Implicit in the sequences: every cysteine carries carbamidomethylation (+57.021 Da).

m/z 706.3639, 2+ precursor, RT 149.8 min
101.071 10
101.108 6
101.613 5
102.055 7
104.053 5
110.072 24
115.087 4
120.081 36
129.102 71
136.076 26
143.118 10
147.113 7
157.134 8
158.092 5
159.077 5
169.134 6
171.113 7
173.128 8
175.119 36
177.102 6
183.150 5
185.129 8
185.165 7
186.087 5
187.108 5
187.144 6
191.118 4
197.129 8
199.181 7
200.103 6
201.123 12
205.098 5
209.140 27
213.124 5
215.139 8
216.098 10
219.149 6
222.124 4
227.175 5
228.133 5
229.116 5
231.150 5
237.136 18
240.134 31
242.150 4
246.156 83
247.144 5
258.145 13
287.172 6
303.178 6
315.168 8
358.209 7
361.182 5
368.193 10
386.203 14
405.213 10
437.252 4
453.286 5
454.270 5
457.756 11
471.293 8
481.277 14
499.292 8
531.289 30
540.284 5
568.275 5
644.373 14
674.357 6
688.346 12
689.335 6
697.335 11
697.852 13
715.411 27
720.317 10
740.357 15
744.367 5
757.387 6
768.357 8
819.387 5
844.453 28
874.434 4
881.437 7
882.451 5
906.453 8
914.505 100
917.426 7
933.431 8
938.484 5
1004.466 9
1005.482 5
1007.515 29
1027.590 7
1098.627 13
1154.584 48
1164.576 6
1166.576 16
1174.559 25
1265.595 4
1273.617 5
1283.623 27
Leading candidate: KEFYEALGLDAR
Est. probability: 99%
Modified residues: none | Calculated monoisotopic mass: 1410.7143 Da | Mass error: -0.8 ppm | Observed mass: 1410.713 Da | Stretches of unproven order: G8-L9
Assigned peaks:
101.108,a1
102.055,imm E
120.081,imm F
136.076,imm Y
143.118,LG-CO internal
157.134,AL-CO internal
158.092,y1-NH3
171.113,LG internal
175.119,y1
185.129,AL internal
201.123,LD-CO internal
229.116,LD internal
240.134,b2-H2O
242.150,ALG internal
246.156,y2
258.145,b2
358.209,y7(2+)
361.182,y3
405.213,b3
531.289,y5
540.284,a4
568.275,b4
644.373,y6
697.852,parent-NH3(2+)
715.411,y7
740.357,a6
768.357,b6
844.453,y8
881.437,b7
1007.515,y9
1154.584,y10
1166.576,b10
1283.623,y11

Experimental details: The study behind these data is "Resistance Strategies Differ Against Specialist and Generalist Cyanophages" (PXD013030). Sample conditions: organism: Synechococcus; treatment: cyanophage infection. For digestion, trypsin was used. Mass spectrometer Q Exactive, fragmentation HCD.